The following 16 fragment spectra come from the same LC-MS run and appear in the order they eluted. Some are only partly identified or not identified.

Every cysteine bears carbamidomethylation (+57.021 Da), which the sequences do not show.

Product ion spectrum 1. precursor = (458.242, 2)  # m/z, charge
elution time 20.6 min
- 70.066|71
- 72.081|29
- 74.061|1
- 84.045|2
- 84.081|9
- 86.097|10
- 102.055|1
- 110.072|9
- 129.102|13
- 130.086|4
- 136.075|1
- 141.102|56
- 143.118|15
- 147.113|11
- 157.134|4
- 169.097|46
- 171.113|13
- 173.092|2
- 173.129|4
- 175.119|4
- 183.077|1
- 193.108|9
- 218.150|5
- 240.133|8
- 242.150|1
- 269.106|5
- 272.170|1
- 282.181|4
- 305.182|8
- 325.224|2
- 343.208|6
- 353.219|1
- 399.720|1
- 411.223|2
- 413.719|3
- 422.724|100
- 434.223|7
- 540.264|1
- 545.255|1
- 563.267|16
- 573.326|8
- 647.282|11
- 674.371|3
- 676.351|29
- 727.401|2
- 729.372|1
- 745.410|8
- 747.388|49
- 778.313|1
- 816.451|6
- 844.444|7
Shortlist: no peptide assigned
Seems to contain ions of: VAATPETVK/2 at m/z 458.26, with y1 at 147.113; b2 at 171.113; b3 at 242.150; y5 at 573.326; y6 at 674.371; y7 at 745.410; y8 at 816.451

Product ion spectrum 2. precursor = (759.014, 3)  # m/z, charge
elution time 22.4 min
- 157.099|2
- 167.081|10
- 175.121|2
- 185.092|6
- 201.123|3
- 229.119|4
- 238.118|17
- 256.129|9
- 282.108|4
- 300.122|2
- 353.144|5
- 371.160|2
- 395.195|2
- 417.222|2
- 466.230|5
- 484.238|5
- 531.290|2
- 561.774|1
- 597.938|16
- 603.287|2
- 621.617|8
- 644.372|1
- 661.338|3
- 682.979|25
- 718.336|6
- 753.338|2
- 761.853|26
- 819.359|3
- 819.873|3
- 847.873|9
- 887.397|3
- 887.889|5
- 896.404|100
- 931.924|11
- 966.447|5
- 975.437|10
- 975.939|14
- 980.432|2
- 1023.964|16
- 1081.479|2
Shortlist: unassigned

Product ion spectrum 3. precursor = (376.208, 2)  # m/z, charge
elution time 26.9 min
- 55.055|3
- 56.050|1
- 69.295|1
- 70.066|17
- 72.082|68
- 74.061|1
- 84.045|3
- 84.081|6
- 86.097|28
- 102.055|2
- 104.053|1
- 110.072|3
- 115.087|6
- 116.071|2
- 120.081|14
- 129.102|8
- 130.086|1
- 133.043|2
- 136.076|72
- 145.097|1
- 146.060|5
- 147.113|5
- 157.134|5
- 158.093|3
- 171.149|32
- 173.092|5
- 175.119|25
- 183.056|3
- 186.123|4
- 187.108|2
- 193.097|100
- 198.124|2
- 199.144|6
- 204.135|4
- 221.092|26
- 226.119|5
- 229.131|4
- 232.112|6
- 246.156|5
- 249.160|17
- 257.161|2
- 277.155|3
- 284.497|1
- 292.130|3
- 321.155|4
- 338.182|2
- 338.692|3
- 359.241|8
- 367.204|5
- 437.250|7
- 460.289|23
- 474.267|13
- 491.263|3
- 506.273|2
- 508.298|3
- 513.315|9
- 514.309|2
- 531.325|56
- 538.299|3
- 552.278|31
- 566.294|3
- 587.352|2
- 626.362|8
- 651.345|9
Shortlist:
  GYATLAR [moderate]
Ions assigned: a2 at 193.097; immonium Y at 136.076; y5 at 531.325; immonium L/I at 86.097; b2 at 221.092; y1 at 175.119; y4 at 460.289; y5-18 at 513.315; y3 at 359.241; y2 at 246.156; internal AT at 173.092; p-18^2+ at 367.204; y2-17 at 229.131; y1-17 at 158.093; y6-18^2+ at 338.692; b3 at 292.130; y5-18^2+ at 257.161; internal AT-28 at 145.097; immonium T at 74.061

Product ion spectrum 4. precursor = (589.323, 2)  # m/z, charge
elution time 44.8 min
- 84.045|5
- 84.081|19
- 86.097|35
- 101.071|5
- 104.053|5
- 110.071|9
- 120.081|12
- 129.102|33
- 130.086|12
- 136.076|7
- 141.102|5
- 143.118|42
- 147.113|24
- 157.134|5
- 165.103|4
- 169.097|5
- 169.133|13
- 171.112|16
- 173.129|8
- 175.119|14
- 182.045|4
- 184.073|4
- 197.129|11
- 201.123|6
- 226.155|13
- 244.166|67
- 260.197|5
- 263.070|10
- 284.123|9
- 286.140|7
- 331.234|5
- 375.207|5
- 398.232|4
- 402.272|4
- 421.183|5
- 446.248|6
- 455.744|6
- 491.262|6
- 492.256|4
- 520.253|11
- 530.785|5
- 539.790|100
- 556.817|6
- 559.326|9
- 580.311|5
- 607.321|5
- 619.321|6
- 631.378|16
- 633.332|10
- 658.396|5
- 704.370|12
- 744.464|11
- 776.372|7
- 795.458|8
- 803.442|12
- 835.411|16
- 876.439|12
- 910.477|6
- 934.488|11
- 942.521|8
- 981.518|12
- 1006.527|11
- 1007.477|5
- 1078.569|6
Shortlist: no confident match
Seems to contain ions of: AVDM[Oxidation]LTQAAIK/2 at m/z 588.82, with y1 at 147.113; b2 at 171.112; y2 at 260.197; b3 at 286.140; y3 at 331.234; y4 at 402.272; y6 at 631.378; y7 at 744.464; y9 at 1006.527

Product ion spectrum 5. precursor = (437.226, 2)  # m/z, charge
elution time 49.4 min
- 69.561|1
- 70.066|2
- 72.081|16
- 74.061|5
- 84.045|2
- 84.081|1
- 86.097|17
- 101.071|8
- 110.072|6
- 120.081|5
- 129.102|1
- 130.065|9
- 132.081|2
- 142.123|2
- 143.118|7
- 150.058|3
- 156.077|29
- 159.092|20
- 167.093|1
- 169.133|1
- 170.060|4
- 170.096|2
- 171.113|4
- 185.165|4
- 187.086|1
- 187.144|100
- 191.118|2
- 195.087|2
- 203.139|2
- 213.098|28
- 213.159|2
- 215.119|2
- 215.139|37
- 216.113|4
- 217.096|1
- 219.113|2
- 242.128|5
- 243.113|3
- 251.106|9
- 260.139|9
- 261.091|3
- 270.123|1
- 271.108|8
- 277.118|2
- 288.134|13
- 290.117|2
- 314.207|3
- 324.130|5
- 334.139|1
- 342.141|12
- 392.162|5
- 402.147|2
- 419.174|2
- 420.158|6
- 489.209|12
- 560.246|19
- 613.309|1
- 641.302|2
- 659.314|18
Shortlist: no confident match

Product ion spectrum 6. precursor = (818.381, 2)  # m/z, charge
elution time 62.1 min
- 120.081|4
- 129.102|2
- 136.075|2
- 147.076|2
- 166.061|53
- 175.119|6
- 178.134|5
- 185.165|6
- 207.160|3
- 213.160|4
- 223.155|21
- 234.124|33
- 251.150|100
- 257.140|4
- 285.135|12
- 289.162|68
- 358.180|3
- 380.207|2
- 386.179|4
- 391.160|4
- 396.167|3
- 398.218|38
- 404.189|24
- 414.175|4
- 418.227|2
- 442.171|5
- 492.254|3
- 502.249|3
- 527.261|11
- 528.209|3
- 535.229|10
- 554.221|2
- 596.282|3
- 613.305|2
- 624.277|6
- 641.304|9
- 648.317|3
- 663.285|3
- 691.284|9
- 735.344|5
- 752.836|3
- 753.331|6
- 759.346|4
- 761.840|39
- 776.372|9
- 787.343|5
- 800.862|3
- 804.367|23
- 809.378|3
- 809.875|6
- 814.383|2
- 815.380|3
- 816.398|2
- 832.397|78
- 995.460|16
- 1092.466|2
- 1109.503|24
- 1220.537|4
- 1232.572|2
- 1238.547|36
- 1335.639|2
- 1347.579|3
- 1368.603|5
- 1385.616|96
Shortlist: no reliable match

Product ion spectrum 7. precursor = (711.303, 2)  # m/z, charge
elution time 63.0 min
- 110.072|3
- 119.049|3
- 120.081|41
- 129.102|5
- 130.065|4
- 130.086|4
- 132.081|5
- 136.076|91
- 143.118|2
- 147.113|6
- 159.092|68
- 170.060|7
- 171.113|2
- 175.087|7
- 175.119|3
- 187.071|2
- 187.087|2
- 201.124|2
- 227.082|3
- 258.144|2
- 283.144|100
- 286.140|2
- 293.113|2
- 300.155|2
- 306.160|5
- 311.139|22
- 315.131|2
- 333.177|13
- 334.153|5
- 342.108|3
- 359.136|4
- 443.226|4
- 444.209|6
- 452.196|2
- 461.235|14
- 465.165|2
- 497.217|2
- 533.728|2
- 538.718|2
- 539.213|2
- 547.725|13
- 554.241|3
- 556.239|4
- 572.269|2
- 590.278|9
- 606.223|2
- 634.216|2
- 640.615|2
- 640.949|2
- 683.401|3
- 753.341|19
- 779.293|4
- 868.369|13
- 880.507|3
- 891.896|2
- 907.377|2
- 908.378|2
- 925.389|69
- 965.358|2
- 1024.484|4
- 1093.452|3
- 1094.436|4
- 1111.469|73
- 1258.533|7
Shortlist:
  YFWADYDQGEK [strong]
Modifications: none
Calculated monoisotopic mass: 1420.5935 Da
Share of listed intensity explained: 81%
Source protein: MaoC family dehydratase (EHO51_06320, A0A3G8M3Z4)
Ions assigned: a2 at 283.144; immonium Y at 136.076; y9 at 1111.469; y8 at 925.389; immonium W at 159.092; immonium F at 120.081; b2 at 311.139; y4 at 461.235; y9-17^2+ at 547.725; y3 at 333.177; y10 at 1258.533; y4-17 at 444.209; y1 at 147.113; y1-18 at 129.102; internal FW-28 at 306.160; internal FW at 334.153; y9-17 at 1094.436; y4-18 at 443.226; y9^2+ at 556.239; y1-17 at 130.086; y9-18 at 1093.452; y8-18 13C at 908.378; internal QGE at 315.131; b3 at 497.217; y8-18 at 907.377; internal ADYD at 465.165; y2-18 at 258.144; internal AD at 187.071

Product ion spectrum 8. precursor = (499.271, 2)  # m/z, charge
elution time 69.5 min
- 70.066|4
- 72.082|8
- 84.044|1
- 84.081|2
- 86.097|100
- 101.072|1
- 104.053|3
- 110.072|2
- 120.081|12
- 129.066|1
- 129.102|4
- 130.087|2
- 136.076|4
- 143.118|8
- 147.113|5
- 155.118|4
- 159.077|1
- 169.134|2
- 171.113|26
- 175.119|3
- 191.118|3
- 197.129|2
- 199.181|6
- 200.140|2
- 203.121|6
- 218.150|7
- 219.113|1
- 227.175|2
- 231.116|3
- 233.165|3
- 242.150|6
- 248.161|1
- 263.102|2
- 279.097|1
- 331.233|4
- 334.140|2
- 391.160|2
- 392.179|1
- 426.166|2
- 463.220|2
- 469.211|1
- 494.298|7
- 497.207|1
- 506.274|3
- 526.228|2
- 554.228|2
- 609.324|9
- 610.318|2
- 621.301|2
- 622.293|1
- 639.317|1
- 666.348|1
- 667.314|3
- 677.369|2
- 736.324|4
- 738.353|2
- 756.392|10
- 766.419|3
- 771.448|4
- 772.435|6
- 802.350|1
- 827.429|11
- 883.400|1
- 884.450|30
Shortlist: unknown

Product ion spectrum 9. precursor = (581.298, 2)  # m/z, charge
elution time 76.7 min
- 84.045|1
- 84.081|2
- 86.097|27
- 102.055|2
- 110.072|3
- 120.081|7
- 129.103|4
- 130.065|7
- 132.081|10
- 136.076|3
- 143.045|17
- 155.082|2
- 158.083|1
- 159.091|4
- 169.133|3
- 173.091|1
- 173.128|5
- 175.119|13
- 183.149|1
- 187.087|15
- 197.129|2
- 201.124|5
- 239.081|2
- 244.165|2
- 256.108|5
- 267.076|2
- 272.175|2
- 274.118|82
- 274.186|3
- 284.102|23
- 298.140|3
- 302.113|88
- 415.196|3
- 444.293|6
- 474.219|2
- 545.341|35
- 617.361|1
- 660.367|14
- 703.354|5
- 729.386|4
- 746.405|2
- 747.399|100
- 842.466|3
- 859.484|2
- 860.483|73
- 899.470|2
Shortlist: unknown

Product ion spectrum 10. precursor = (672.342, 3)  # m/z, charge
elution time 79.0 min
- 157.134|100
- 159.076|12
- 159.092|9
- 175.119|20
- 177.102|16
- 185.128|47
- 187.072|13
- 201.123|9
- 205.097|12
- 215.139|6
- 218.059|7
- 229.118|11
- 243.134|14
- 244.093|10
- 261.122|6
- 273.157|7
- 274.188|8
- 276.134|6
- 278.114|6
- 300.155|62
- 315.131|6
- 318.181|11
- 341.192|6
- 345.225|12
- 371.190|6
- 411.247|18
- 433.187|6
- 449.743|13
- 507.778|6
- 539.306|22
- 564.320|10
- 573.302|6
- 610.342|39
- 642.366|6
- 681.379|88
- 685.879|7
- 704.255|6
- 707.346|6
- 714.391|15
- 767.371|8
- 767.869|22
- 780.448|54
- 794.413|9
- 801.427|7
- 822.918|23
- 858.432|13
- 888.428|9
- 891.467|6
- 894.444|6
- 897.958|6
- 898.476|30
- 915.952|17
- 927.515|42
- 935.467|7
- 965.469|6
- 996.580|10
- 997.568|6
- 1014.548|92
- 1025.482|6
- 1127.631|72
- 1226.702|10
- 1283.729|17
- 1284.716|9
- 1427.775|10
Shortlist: not identified

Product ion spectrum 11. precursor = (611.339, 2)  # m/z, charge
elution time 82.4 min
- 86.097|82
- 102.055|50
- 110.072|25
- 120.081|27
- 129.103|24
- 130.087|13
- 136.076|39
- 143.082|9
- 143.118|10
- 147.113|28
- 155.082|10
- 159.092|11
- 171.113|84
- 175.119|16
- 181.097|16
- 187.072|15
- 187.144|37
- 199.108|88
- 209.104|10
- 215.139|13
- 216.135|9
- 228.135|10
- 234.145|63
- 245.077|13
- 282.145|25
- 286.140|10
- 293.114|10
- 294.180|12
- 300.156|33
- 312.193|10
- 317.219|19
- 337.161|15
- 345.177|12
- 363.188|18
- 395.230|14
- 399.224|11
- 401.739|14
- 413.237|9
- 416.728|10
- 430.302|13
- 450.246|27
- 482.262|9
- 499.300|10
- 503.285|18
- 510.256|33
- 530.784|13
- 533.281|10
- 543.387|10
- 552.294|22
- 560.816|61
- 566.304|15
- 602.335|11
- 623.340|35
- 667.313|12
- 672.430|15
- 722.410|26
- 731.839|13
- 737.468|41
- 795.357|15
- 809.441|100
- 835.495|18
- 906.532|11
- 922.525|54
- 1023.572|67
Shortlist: no reliable match

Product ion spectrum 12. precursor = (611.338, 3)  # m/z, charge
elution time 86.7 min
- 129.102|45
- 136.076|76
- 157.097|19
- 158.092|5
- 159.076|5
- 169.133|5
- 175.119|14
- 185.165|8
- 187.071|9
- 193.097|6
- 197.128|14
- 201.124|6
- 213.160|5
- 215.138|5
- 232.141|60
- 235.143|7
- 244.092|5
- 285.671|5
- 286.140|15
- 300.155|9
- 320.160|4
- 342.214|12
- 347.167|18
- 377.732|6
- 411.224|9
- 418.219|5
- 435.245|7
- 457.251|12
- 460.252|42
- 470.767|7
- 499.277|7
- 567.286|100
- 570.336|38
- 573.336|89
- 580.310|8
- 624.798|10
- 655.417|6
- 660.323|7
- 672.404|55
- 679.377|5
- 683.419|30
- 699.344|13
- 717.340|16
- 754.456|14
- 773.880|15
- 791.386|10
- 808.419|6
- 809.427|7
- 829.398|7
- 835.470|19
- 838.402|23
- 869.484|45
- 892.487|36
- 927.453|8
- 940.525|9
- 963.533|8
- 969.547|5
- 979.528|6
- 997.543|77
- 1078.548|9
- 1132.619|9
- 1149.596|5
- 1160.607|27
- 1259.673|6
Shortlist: none found

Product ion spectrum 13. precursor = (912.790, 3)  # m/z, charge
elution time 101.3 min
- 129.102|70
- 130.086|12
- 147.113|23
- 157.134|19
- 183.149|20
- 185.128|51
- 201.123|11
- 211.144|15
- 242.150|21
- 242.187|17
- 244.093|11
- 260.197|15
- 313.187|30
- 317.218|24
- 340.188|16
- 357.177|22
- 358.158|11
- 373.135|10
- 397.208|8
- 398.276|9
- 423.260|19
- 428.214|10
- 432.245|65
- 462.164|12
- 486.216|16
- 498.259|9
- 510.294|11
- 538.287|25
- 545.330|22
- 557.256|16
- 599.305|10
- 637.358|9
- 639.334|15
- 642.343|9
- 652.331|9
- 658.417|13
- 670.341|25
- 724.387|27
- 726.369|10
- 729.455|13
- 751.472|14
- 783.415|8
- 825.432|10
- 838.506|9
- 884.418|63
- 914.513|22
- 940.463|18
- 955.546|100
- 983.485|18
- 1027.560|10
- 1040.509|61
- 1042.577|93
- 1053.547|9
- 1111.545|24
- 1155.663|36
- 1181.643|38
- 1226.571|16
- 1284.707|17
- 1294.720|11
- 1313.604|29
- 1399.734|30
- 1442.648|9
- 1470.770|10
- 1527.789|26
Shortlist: unassigned
Seems to contain ions of: IALGADELSPEALIDGIK/2 at m/z 913.00, with y1 at 147.113; b2 at 185.128; y2 at 260.197; y3 at 317.218; y4 at 432.245; y5 at 545.330; y6 at 658.417; b7 at 670.341; y7 at 729.455; y9 at 955.546; y10 at 1042.577; y11 at 1155.663; y12 at 1284.707; y13 at 1399.734; y14 at 1470.770; y15 at 1527.789

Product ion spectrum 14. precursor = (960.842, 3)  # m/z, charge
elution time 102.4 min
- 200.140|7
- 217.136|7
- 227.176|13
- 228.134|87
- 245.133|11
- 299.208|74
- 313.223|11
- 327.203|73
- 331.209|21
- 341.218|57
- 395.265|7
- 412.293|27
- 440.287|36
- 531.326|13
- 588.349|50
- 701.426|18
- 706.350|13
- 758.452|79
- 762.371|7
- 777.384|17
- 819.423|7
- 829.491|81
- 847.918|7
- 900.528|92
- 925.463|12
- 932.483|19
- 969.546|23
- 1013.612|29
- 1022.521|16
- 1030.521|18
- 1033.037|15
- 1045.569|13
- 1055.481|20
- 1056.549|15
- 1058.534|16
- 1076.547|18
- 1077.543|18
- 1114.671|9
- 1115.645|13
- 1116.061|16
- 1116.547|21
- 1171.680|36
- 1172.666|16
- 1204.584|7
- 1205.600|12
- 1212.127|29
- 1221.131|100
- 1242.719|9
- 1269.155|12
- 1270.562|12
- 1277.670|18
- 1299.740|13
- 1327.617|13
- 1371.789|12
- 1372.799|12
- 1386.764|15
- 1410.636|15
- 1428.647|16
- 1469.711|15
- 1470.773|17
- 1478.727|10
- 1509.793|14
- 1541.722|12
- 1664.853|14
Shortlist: unknown

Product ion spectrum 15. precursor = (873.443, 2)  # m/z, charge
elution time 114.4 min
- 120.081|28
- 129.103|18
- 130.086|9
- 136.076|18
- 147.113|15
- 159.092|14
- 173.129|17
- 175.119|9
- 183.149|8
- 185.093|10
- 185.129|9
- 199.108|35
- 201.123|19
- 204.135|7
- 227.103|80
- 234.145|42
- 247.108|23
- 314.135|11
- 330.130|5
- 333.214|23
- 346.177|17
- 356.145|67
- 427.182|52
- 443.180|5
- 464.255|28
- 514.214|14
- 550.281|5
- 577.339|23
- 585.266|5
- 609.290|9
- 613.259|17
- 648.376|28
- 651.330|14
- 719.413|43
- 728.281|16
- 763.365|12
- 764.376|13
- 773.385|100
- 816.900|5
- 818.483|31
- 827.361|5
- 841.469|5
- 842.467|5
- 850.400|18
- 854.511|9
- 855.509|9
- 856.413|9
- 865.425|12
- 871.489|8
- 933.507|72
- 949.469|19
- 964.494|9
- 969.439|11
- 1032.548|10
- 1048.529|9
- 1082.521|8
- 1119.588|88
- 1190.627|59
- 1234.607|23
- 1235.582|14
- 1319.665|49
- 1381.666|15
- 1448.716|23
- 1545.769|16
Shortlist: unassigned

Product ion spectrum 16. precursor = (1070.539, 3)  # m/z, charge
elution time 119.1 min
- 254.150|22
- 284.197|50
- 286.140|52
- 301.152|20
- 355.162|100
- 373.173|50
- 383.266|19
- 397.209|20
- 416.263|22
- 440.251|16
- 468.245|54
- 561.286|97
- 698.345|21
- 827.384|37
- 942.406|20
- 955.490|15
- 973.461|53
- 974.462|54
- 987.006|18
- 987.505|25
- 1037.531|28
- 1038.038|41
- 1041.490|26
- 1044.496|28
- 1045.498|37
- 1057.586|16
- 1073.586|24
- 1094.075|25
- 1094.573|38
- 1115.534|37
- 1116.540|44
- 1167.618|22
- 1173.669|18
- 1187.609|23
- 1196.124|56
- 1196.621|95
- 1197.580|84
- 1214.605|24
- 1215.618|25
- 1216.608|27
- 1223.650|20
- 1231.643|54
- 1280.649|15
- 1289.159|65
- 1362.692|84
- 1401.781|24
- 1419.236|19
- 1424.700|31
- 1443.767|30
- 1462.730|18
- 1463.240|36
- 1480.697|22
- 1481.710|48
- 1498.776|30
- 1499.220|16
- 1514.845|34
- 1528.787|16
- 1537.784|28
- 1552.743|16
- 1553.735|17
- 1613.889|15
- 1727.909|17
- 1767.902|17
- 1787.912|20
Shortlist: none found
Seems to contain ions of: TQALANVEQIAVDAAASIVEK/2 at m/z 1071.08, with b3 at 301.152; b9 at 955.490; y11 at 1073.586; y14 at 1443.767; y17 at 1727.909

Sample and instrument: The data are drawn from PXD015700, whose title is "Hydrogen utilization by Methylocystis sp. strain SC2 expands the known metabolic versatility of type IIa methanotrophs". Sample species: Methylocystis hydrogenophila. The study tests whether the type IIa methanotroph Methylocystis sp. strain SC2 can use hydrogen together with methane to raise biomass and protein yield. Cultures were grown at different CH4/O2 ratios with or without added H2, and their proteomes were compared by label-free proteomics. Sample details: strain: SC2; material: cells. The proteins had been digested by trypsin. The mass spectrometer used for acquisition was Q Exactive.